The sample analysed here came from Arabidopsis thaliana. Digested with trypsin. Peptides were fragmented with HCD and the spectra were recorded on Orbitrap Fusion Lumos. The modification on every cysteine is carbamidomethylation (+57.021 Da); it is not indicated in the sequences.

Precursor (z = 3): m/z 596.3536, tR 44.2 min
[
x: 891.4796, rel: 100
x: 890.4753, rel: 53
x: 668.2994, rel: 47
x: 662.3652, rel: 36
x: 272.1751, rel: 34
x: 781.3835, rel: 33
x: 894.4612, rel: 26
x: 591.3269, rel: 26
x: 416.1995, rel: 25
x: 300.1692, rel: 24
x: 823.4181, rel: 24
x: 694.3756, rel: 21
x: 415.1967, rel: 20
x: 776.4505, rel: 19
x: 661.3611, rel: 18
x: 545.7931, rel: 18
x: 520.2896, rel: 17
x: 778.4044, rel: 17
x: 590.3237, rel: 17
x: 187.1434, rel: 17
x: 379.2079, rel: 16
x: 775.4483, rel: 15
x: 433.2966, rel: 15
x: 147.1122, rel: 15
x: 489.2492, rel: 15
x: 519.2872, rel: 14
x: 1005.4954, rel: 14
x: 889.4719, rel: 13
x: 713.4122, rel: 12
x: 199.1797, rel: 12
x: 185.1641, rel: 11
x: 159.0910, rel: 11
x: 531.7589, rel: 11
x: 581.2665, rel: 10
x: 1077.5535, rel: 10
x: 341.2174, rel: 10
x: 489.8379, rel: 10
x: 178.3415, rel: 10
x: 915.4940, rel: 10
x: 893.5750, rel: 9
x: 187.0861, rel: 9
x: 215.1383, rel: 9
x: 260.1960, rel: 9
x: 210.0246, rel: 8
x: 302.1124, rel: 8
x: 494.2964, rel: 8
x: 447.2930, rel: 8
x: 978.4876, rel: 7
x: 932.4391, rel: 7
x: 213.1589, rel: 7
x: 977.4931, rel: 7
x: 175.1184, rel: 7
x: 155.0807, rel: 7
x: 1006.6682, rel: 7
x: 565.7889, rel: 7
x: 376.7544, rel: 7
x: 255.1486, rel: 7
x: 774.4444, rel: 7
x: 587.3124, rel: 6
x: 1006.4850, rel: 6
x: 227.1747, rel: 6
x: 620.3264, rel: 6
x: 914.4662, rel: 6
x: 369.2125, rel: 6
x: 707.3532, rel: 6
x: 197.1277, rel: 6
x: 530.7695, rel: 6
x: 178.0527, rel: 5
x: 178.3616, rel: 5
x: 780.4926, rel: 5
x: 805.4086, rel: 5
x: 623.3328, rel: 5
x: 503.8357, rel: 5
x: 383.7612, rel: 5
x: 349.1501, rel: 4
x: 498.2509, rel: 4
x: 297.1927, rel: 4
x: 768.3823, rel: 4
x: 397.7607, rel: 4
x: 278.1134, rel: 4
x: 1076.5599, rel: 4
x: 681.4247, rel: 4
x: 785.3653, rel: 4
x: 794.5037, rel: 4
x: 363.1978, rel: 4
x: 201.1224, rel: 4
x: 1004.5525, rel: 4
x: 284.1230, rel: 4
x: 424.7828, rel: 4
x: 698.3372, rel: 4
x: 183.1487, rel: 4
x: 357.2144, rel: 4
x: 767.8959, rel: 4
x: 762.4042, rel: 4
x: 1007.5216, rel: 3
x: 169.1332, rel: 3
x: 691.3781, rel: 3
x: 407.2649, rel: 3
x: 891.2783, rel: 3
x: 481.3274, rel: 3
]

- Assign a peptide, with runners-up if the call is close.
  KLDKPVVLLISSDGFR (very strong)

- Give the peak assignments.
  175.12,y1
341.22,b6^2
357.21,b3
379.21,y3
447.29,b8^2
503.84,b9^2
581.27,y5
668.30,y6
681.42,b6
780.49,b7
781.38,y7
893.58,b8
894.46,y8
1006.67,b9
Probably co-isolated: LWDLAAGVSTR, 2+, precursor 594.82. Ions: b2 300.17, y3 363.20, b3 415.20, y5 519.29, y6 590.32, y7 661.36, y8 774.44, y9 889.47